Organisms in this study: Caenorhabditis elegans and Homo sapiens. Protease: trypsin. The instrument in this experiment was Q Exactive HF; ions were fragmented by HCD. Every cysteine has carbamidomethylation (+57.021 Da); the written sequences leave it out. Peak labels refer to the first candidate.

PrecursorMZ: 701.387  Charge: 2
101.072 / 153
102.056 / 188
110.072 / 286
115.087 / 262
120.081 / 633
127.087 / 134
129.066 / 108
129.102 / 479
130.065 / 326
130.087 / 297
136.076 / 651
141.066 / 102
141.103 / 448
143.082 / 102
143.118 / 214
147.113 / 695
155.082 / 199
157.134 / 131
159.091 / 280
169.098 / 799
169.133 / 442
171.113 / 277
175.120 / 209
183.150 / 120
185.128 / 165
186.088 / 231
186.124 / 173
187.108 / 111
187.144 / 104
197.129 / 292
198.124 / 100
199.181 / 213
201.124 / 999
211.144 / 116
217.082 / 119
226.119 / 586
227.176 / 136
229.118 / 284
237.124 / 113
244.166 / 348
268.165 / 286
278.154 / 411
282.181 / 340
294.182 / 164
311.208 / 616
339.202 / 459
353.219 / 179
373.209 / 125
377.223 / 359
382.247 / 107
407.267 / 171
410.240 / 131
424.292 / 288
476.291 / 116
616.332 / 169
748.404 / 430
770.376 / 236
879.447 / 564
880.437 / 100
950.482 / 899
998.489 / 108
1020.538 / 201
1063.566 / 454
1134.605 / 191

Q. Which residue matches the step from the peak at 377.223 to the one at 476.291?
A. Here the gap is 99.068, a match for valine (V) with its residue mass of 99.068.

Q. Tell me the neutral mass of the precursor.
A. That works out to 1400.759 Da: (m/z − 1.00728) × 2.

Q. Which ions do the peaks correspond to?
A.
- y(1), 147.113
- y(2), 278.154
- y(3), 377.223
- y(4), 476.291
- y(7), 748.404
- y(8), 879.447
- y(9), 950.482
- y(10), 1063.566
- y(11), 1134.605
- y(12)^2+, 616.332
- b(2), 171.113
- b(3), 268.165
- b(4), 339.202
- y(1)-18, 129.102
- y(1)-17, 130.087
- a(2), 143.118
- a(4), 311.208
- int. GPA, 226.119
- int. PAL, 282.181
- int. PALA, 353.219

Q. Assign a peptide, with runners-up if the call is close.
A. {"LGPALAMGNTVVMK": "99%"}

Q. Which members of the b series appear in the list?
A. b2, b3 and b4.